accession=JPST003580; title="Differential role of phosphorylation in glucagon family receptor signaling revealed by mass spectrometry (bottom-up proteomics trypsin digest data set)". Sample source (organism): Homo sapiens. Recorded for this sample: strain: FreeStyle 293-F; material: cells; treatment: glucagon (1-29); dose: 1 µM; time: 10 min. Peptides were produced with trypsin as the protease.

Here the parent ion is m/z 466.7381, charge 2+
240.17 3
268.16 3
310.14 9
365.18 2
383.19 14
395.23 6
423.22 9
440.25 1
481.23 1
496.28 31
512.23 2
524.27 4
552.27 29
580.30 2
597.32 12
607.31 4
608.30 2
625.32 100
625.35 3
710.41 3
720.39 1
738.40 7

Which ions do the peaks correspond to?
{"y5+": 607.31, "y6+": 720.39, "b4+": 423.22, "b5+": 552.27, "a4+": 395.23, "a5+": 524.27}

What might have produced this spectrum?
PDIPEAYK, 98%

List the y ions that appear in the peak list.
y5 and y6.

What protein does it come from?
Replication protein A 70 kDa DNA-binding subunit (RPA1, P27694), residues 403 to 410.

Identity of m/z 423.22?
Peak at m/z 423.22, assigned b4+: the first 4 residues (PDIP), charge 1+.